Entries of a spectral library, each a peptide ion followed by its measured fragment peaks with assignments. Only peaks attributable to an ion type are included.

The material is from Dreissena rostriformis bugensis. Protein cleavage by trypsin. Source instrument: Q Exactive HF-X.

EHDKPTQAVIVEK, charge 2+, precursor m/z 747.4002
{"mz": 110.072, "i": 14} = immonium H
{"mz": 129.103, "i": 44} = y(1)-H2O
{"mz": 130.086, "i": 14} = y(1)-NH3
{"mz": 147.113, "i": 47} = y(1)
{"mz": 213.160, "i": 8} = internal VI
{"mz": 239.114, "i": 9} = a(2)
{"mz": 244.130, "i": 9} = internal DK
{"mz": 249.098, "i": 80} = b(2)-H2O
{"mz": 253.094, "i": 17} = internal HD
{"mz": 258.145, "i": 43} = y(2)-H2O
{"mz": 267.109, "i": 98} = b(2)
{"mz": 276.156, "i": 47} = y(2)
{"mz": 327.166, "i": 9} = internal PTQ
{"mz": 364.125, "i": 60} = b(3)-H2O
{"mz": 375.224, "i": 51} = y(3)
{"mz": 381.190, "i": 12} = internal HDK
{"mz": 382.136, "i": 56} = b(3)
{"mz": 398.203, "i": 27} = internal PTQA
{"mz": 445.213, "i": 16} = b(8)-H2O 2+
{"mz": 454.218, "i": 17} = b(8) 2+
{"mz": 488.308, "i": 36} = y(4)
{"mz": 492.221, "i": 25} = b(4)-H2O
{"mz": 494.749, "i": 28} = b(9)-H2O 2+
{"mz": 495.244, "i": 17} = b(9)-NH3 2+
{"mz": 497.271, "i": 37} = internal PTQAV
{"mz": 503.752, "i": 48} = b(9) 2+
{"mz": 510.233, "i": 13} = b(4)
{"mz": 551.284, "i": 11} = b(10)-H2O 2+
{"mz": 556.841, "i": 8} = y(10) 2+
{"mz": 560.293, "i": 17} = b(10) 2+
{"mz": 587.378, "i": 8} = y(5)
{"mz": 610.359, "i": 28} = internal PTQAVI
{"mz": 658.416, "i": 12} = y(6)
{"mz": 682.881, "i": 15} = y(12) 2+
{"mz": 738.392, "i": 52} = precursor-H2O 2+
{"mz": 889.418, "i": 10} = b(8)-H2O
{"mz": 984.573, "i": 100} = y(9)
{"mz": 988.481, "i": 26} = b(9)-H2O
{"mz": 1006.502, "i": 25} = b(9)
{"mz": 1101.571, "i": 14} = b(10)-H2O
{"mz": 1112.667, "i": 26} = y(10)
{"mz": 1119.583, "i": 20} = b(10)
{"mz": 1218.643, "i": 16} = b(11)
{"mz": 1227.699, "i": 34} = y(11)
ID confidence: almost certain, 99%

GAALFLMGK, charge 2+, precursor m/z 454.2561
{"mz": 101.071, "i": 62} = a(2)
{"mz": 120.081, "i": 100} = immonium F
{"mz": 129.066, "i": 70} = b(2)
{"mz": 129.102, "i": 29} = y(1)-H2O
{"mz": 130.086, "i": 7} = y(1)-NH3
{"mz": 147.113, "i": 18} = y(1)
{"mz": 157.134, "i": 35} = internal AL-CO
{"mz": 185.128, "i": 10} = internal AL
{"mz": 186.123, "i": 12} = y(2)-H2O
{"mz": 187.108, "i": 5} = y(2)-NH3
{"mz": 200.103, "i": 66} = b(3)
{"mz": 204.134, "i": 71} = y(2)
{"mz": 217.137, "i": 4} = internal LM-CO
{"mz": 233.165, "i": 77} = internal LF-CO
{"mz": 245.130, "i": 5} = internal LM
{"mz": 261.160, "i": 70} = internal LF
{"mz": 302.153, "i": 7} = internal LMG
{"mz": 317.165, "i": 4} = y(3)-H2O
{"mz": 332.197, "i": 29} = internal ALF
{"mz": 335.174, "i": 86} = y(3)
{"mz": 374.243, "i": 13} = internal LFL
{"mz": 392.200, "i": 5} = internal FLM
{"mz": 445.282, "i": 8} = internal ALFL
{"mz": 448.258, "i": 50} = y(4)
{"mz": 595.327, "i": 62} = y(5)
{"mz": 708.410, "i": 22} = y(6)
{"mz": 779.447, "i": 20} = y(7)
ID confidence: almost certain, 99%